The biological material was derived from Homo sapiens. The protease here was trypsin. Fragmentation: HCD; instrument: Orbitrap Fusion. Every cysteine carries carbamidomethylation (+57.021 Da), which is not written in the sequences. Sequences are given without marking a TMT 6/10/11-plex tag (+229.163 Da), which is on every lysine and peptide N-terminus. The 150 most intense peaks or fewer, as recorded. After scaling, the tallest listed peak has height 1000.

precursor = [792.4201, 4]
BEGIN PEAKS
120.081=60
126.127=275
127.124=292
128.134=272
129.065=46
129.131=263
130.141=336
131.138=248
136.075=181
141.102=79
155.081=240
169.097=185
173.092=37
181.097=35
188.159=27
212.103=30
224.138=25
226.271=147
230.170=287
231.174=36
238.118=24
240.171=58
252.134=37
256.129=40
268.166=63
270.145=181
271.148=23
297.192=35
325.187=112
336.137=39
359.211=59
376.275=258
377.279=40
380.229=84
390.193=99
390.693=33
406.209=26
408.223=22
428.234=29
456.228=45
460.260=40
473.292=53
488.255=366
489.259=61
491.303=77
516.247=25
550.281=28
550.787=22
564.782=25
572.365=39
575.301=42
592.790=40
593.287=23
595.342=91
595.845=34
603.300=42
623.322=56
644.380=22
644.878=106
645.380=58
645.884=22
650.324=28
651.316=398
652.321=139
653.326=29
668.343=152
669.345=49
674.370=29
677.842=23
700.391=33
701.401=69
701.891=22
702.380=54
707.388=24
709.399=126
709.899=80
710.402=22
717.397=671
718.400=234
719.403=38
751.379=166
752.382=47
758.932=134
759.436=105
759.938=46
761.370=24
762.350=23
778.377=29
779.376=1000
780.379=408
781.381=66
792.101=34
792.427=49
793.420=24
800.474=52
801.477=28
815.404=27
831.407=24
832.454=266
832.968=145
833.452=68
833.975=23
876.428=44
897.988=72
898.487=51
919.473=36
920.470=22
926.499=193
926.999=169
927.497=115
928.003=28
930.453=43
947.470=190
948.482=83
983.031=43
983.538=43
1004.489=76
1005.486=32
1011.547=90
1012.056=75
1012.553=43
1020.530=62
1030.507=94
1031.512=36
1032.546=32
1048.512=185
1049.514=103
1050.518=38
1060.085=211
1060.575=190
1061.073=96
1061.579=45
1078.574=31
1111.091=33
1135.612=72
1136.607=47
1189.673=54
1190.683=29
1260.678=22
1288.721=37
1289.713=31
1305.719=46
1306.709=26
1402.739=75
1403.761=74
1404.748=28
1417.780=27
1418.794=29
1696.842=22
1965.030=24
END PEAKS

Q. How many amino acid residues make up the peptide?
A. 22 residues long.

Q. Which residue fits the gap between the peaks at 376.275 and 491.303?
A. A gap of 115.028 fits aspartate (D), residue mass 115.027.

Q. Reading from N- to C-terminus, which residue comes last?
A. Lysine (K).

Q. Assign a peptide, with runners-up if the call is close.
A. EEYQPATPGLGMFVEVKDPEDK (99%)

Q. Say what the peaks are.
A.
120.081	immonium F
126.127	reporter ion
127.124	reporter ion
128.134	reporter ion
129.131	reporter ion
130.141	reporter ion
131.138	reporter ion
136.075	immonium Y
141.102	int(PA-CO)
155.081	int(PG)
169.097	int(PA)
173.092	int(AT)
230.170	tag ion
231.174	tag ion 13C
238.118	int(TPG-H2O)
252.134	int(PAT-H2O)
256.129	int(TPG)
268.166	int(PGL)
270.145	int(PAT)
271.148	int(PAT) 13C
325.187	int(PGLG)
336.137	int(GMF)
359.211	b1
376.275	y1
377.279	y1 13C
456.228	int(PGLGM)
460.260	a2
473.292	y2-H2O
488.255	b2
489.259	b2 13C
491.303	y2
595.342	y6^2
595.845	y6^2 13C
623.322	a3
644.878	y7^2
645.380	y7^2 13C
645.884	y7^2 13C2
651.316	b3
652.321	b3 13C
653.326	b3 13C2
700.391	y8-H2O^2
701.401	int(EVKD)
709.399	y8^2
709.899	y8^2 13C
710.402	y8^2 13C2
717.397	y4
718.400	y4 13C
719.403	y4 13C2
751.379	a4
752.382	a4 13C
758.932	y9^2
759.436	y9^2 13C
759.938	y9^2 13C2
761.370	b4-H2O
762.350	b4-NH3
779.376	b4
780.379	b4 13C
781.381	b4 13C2
815.404	y5-NH3
876.428	b5
897.988	y11^2
898.487	y11^2 13C
919.473	a6
920.470	a6 13C
926.499	y12^2
926.999	y12^2 13C
927.497	y12^2 13C2
928.003	y12^2 13C3
947.470	b6
983.031	y13^2
983.538	y13^2 13C
1011.547	y14^2
1012.056	y14^2 13C
1012.553	y14^2 13C2
1030.507	b7-H2O
1031.512	b7-H2O 13C
1048.512	b7
1049.514	b7 13C
1050.518	b7 13C2
1060.085	y15^2
1189.673	y6
1190.683	y6 13C
1417.780	y8
1418.794	y8 13C

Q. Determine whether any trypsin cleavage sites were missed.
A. 1, C-terminal to K17.

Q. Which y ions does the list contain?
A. y1, y2, y4, y6, y7, y8, y9, y11, y12, y13, y14 and y15.

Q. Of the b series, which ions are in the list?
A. b1, b2, b3, b4, b5, b6 and b7.